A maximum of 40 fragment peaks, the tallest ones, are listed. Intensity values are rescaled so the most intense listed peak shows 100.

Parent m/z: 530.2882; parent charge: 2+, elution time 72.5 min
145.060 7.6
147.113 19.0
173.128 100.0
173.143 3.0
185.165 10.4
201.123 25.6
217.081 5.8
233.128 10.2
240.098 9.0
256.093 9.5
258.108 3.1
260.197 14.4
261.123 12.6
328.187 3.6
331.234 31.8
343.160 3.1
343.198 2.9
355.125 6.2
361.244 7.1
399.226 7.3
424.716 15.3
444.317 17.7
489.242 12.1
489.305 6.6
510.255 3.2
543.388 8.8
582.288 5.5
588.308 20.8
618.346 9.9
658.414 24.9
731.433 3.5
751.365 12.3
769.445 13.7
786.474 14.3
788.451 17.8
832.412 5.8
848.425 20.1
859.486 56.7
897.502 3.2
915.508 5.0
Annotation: 147.113 -> y1 +K, 260.197 -> y2 +L, 331.234 -> y3 +A, 444.317 -> y4 +I, 543.388 -> y5 +V, 658.414 -> y6 +D, 786.474 -> y7 +Q, 915.508 -> y8 +E, 145.060 -> b2 +GS, 769.445 -> y7-17, 897.502 -> y8-18, 256.093 -> b3-18, 328.187 -> internal-DVI, 343.160 -> internal-QDV, 399.226 -> internal-DVIA
Peptide call: GSEQDVIALK
ID confidence: 99%
PTMs: none
Formula: C45H78N12O17
Intensity explained: 32%
Bond coverage: 8 of 9
Protein: Sulfonate ABC transporter ATP-binding protein (B9G79_05565, A0A1Z3N6H6)
Protein positions: 18-27
Taxon: Bdellovibrio bacteriovorus
Order not fixed by the main ion series: G1-S2

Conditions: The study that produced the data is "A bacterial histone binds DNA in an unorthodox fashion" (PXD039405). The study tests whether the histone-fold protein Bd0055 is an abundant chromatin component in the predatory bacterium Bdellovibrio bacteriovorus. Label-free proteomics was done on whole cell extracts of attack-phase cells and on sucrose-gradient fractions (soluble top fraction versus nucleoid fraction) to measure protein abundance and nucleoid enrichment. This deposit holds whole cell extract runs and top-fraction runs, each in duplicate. Sample details: organism: Bdellovibrio bacteriovorus; material: cells; extract: whole cell extract; method: Q Exactive, HCD, 120 min gradient. Proteins were proteolysed with trypsin. Method used for fragmentation: HCD.